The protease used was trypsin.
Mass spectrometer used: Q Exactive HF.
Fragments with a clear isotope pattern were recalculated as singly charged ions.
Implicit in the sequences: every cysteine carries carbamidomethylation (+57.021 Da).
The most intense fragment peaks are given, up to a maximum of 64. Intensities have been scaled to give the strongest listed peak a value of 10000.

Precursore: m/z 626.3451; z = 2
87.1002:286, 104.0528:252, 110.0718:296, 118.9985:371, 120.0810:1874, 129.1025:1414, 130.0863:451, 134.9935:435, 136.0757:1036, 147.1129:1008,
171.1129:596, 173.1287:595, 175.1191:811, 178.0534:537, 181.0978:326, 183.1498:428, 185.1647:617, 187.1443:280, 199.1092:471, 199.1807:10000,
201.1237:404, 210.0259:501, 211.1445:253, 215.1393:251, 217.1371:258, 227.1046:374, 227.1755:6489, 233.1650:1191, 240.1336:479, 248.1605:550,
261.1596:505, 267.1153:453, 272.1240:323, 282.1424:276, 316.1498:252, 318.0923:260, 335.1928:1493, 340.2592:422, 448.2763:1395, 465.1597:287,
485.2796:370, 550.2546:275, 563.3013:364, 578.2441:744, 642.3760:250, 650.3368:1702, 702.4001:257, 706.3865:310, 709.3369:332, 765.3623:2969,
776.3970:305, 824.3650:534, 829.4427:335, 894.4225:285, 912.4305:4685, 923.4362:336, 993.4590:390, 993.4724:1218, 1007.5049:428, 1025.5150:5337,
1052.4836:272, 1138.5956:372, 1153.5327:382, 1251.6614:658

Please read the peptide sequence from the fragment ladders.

The precursor sits at m/z 626.3451 with charge 2+, so the neutral mass is 1250.676 Da.

The y-ion series, read from the C-terminus, with a start of 19.018 (water plus a proton):
y1 147.1129: +128.0951 = K
y2 248.1605: +101.0476 = T
y3 335.1928: +87.0323 = S
y4 448.2763: +113.0835 = L/I
y5 563.3013: +115.0250 = D
y6 650.3368: +87.0355 = S
y7 765.3623: +115.0255 = D
y8 912.4305: +147.0682 = F
y9 1025.5150: +113.0845 = L/I
y10 1138.5956: +113.0806 = L/I
From the last y ion up to MH+: 113.09 = L/I

b series read N-terminus first; origin at a proton (1.007):
b2 227.1755: +226.1682 = perhaps L/I + L/I
b3 340.2592: +113.0837 = L/I

IIIFDSDLSTK is the matched peptide, and its calculated mass is 1250.676 Da. The ladders do not distinguish L from I.

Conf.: very high
Assigned peaks: imm. F (120.0810) | y1-18 (129.1025) | y1-17 (130.0863) | y1 (147.1129) | int(LS-28) (173.1287) | a2 (199.1807) | int(LS) (201.1237) | b2 (227.1755) | int(IF-28) (233.1650) | y2 (248.1605) | int(IF) (261.1596) | int(SDL) (316.1498) | int(DSD) (318.0923) | y3 (335.1928) | b3 (340.2592) | y4 (448.2763) | int(FDSD) (465.1597) | y5 (563.3013) | y6 (650.3368) | y7 (765.3623) | y8-18 (894.4225) | y8 (912.4305) | y9-18 (1007.5049) | y9 (1025.5150) | y10 (1138.5956)